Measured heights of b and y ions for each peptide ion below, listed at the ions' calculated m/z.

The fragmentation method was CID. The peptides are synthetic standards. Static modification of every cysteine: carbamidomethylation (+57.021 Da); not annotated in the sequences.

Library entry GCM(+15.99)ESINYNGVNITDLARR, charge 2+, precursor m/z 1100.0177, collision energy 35
331.220	1	y2
365.095	2	b3
402.257	1	y3
494.137	4	b4
515.341	69	y4
529.309	2	y9^2
557.820	13	y10^2
581.169	2	b5
630.368	7	y5
694.253	6	b6
696.373	2	y12^2
731.416	4	y6
753.395	7	y13^2
808.296	5	b7
844.500	6	y7
853.453	46	y15^2
958.543	28	y8
971.360	12	b8
991.492	9	y17^2
1057.611	2	y9
1071.507	18	y18^2
1085.403	6	b9
1114.633	100	y10
1228.676	5	y11
1241.493	4	b11
1355.536	1	b12
1468.620	1	b13
1505.782	3	y13
1569.667	1	b14
1618.866	2	y14
1684.694	5	b15
1981.976	1	y17

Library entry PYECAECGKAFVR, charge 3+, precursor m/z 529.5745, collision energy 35
175.119	1	y1
211.132	1	y3^2
246.650	1	y4^2
261.123	8	b2
274.187	1	y2
310.698	1	y5^2
339.208	1	y6^2
390.166	5	b3
419.224	13	y7^2
421.256	4	y3
483.745	3	y8^2
492.293	10	y4
519.263	6	y9^2
548.215	1	b9^2
550.197	2	b4
583.734	1	b10^2
599.279	31	y10^2
620.388	1	y5
621.234	2	b5
657.268	1	b11^2
663.800	100	y11^2
677.409	3	y6
745.332	61	y12^2
750.276	5	b6
837.440	3	y7
910.307	1	b7
966.483	1	y8
967.328	1	b8
1037.520	1	y9
1095.423	1	b9
1166.460	1	b10
1197.550	1	y10

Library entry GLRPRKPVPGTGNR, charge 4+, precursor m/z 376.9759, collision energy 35
145.085	1	y2^2
171.113	1	b2
173.595	1	y3^2
175.119	1	y1
224.119	2	y4^2
236.826	1	b6^3
252.630	1	y5^2
269.177	1	b7^3
289.162	3	y2
290.688	1	b5^2
301.156	19	y6^2
302.199	11	b8^3
309.179	1	y9^3
327.214	1	b3
334.550	32	b9^3
346.183	9	y3
350.690	7	y7^2
353.558	12	b10^3
354.735	3	b6^2
361.212	7	y10^3
387.240	8	b11^3
393.563	1	y11^3
399.217	2	y8^2
403.261	1	b7^2
406.247	1	b12^3
424.267	1	b4
444.262	2	b13^3
445.597	1	y12^3
447.231	12	y4
452.796	100	b8^2
463.264	1	y9^2
483.292	1	y13^3
501.322	1	b9^2
504.252	7	y5
529.833	7	b10^2
541.315	1	y10^2
580.357	1	b11^2
580.368	1	b5
601.305	1	y6
608.867	1	b12^2
700.374	1	y7
805.516	1	b7

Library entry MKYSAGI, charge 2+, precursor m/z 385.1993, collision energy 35
132.102	9	y1
189.123	16	y2
255.623	1	b4^2
260.143	35	b2
260.160	35	y3
291.141	1	b5^2
319.652	1	b6^2
319.679	1	y6^2
347.193	4	y4
423.206	3	b3
510.238	69	b4
510.256	69	y5
581.275	20	b5
638.297	100	b6
638.351	100	y6

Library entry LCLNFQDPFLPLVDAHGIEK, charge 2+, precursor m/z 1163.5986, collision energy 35
387.206	1	b3
389.239	1	y3
446.261	4	y4
501.249	2	b4
583.320	3	y5
596.340	1	y11^2
648.317	7	b5
654.357	13	y6
718.401	4	y13^2
769.384	11	y7
776.376	5	b6
868.452	5	y8
891.403	26	b7
913.478	2	y16^2
969.483	2	b17^2
970.499	6	y17^2
981.536	4	y9
988.456	3	b8
1027.041	6	y18^2
1078.589	75	y10
1090.546	8	b19^2
1135.524	13	b9
1191.673	13	y11
1248.608	22	b10
1338.742	4	y12
1345.661	1	b11
1435.794	100	y13
1458.745	2	b12
1550.821	19	y14
1557.813	5	b13
1672.840	3	b14
1678.880	2	y15
1743.877	2	b15
1825.948	3	y16
1880.936	4	b16
1937.958	1	b17
1939.991	1	y17

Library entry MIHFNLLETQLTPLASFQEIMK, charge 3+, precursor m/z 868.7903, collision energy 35
278.153	2	y2
322.155	1	b5^2
382.191	3	b3
391.237	2	y3
398.207	1	y6^2
435.239	1	b7^2
477.242	1	y8^2
499.760	2	b8^2
520.280	5	y4
529.259	3	b4
533.784	1	y9^2
550.284	3	b9^2
582.310	56	y10^2
614.313	11	b10^2
632.834	6	y11^2
643.302	5	b5
648.339	10	y5
670.855	13	b11^2
689.376	3	y12^2
721.379	66	b12^2
753.405	3	y13^2
756.386	14	b6
769.905	8	b13^2
795.407	14	y6
826.447	16	b14^2
861.966	2	b15^2
868.450	1	y15^2
882.439	28	y7
905.482	8	b16^2
953.476	19	y8
979.016	3	b17^2
981.534	1	y17^2
998.513	9	b8
1038.556	2	y18^2
1043.046	4	b18^2
1066.560	9	y9
1099.560	6	b9
1107.567	9	b19^2
1163.613	100	y10
1180.620	4	y20^2
1227.619	6	b10
1229.629	13	b21^2
1264.661	20	y11
1340.703	7	b11
1377.745	4	y12
1441.751	15	b12
1505.803	1	y13
1651.888	1	b14
1735.894	1	y15

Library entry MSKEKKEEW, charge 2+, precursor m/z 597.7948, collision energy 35
205.097	18	y1
219.080	5	b2
334.140	5	y2
347.175	11	b3
360.190	1	y5^2
366.707	1	b6^2
431.229	2	b7^2
463.182	5	y3
476.217	28	b4
488.759	70	y7^2
495.750	100	b8^2
532.275	45	y8^2
591.277	17	y4
604.312	6	b5
719.372	35	y5
732.407	12	b6
848.415	37	y6
861.450	21	b7
976.510	10	y7
990.492	24	b8
1063.542	9	y8

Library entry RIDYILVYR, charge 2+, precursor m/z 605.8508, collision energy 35
175.119	5	y1
270.192	4	b2
274.645	1	b4^2
275.671	1	y4^2
331.187	1	b5^2
332.213	1	y5^2
338.182	4	y2
385.219	70	b3
387.729	1	b6^2
437.251	4	y3
437.263	4	b7^2
471.258	1	y7^2
518.795	1	b8^2
548.283	6	b4
550.335	6	y4
661.367	11	b5
663.419	7	y5
774.451	26	b6
826.482	100	y6
873.519	37	b7
941.509	18	y7
1036.583	24	b8
1054.593	19	y8

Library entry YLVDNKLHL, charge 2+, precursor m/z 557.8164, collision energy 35
269.161	13	y2
277.155	61	b2
312.695	11	y5^2
367.198	1	b6^2
370.208	6	y6^2
376.223	7	b3
382.245	6	y3
419.743	69	y7^2
476.285	29	y8^2
491.250	16	b4
492.269	62	b8^2
510.340	5	y4
605.293	2	b5
624.383	19	y5
733.388	3	b6
739.410	55	y6
838.478	100	y7
846.472	16	b7
951.562	2	y8
983.531	3	b8

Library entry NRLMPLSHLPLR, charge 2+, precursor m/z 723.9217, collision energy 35
271.151	18	b2
288.203	2	y2
361.719	1	y6^2
363.210	1	b6^2
384.235	5	b3
385.256	25	y3
418.261	1	y7^2
466.787	11	y8^2
475.255	16	b8^2
498.340	20	y4
515.276	17	b4
531.797	15	b9^2
532.308	15	y9^2
580.324	6	b10^2
588.850	4	y10^2
612.329	3	b5
635.399	18	y5
636.866	10	b11^2
666.900	13	y11^2
725.413	1	b6
812.445	14	b7
835.515	5	y7
932.568	100	y8
949.504	19	b8
1062.588	75	b9
1063.608	75	y9
1159.641	5	b10
1176.692	46	y10
1272.724	31	b11